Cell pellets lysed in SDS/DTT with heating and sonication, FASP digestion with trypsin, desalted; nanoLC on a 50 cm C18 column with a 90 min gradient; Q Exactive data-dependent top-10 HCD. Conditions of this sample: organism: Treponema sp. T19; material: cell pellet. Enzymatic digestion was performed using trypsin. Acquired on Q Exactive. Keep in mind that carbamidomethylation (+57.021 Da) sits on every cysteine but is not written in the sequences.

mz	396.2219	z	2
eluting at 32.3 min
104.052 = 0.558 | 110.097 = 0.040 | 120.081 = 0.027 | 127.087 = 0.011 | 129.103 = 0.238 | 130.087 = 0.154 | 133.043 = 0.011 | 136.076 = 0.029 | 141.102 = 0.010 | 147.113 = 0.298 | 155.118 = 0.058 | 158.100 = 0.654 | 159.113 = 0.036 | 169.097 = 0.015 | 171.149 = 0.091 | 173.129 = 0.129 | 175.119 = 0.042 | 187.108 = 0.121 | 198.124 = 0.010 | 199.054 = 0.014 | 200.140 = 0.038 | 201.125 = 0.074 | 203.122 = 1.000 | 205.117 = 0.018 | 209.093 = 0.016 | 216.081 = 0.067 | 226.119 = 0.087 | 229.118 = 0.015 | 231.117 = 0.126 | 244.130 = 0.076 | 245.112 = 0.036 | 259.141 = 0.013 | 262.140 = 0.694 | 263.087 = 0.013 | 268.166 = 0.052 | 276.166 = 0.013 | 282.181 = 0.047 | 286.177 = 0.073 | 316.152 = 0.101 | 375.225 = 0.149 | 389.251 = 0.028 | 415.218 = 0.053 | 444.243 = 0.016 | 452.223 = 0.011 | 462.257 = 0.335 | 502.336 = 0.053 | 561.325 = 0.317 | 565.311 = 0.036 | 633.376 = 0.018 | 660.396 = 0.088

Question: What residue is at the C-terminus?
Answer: K (lysine).

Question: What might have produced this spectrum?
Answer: MVVSIDK [confident, 99%]

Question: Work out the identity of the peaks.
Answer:
147.11,y1 +K
262.14,y2 +D
375.23,y3 +I
462.26,y4 +S
561.33,y5 +V
660.40,y6 +V
231.12,b2 +MV
129.10,y1-H2O
130.09,y1-NH3
244.13,y2-H2O
245.11,y2-NH3
444.24,y4-H2O
203.12,a2
159.11,int. VS-CO
169.10,int. VS-H2O
173.13,int. SI-CO
187.11,int. VS
201.13,int. SI
229.12,int. ID
268.17,int. VVS-H2O
286.18,int. VVS
316.15,int. SID
415.22,int. VSID
104.05,imm(M)

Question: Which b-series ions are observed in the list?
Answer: b2.

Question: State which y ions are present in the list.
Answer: y1, y2, y3, y4, y5 and y6.